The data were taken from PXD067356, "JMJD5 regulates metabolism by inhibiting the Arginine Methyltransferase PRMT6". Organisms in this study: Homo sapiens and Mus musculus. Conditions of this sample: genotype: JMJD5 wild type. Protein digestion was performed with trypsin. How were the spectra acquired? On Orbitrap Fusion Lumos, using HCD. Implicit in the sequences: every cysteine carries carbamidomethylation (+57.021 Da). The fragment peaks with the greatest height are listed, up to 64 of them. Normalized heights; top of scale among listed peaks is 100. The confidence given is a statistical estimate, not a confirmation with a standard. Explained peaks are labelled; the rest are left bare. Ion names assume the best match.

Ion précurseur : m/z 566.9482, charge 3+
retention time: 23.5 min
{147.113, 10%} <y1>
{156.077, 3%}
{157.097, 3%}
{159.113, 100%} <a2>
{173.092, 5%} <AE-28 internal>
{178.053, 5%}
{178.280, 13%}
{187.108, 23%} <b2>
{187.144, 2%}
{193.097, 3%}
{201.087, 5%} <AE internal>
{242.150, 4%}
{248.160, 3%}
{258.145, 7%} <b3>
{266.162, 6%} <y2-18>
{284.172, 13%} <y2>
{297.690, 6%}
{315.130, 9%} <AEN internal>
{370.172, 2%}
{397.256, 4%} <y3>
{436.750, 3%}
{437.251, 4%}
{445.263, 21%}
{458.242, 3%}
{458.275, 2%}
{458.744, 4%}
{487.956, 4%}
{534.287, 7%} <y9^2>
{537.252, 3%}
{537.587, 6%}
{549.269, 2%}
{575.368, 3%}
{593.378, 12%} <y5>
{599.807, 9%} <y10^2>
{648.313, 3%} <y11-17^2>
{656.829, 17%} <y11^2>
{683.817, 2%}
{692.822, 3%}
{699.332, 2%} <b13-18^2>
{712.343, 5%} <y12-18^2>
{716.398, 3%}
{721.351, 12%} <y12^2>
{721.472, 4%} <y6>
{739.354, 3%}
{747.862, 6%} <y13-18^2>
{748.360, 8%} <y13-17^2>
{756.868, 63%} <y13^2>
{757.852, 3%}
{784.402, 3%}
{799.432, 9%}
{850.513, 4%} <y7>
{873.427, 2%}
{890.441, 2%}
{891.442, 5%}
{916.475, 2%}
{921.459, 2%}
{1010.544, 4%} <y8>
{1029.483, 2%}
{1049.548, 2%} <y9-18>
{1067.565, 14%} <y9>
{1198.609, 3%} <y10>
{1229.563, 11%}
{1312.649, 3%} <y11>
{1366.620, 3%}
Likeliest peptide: SVAENMGCEKPVIHK (confidence 0.99)
Mods: only the fixed ones
Calculated monoisotopic mass: 1697.8229 Da
Mass error: -0.1 ppm
Intensity explained: 70%
Bond coverage: 12 of 14
Protein match: Ubiquitin carboxyl-terminal hydrolase 53 (USP53, Q70EK8)
Precursor neutral mass: 1697.823 Da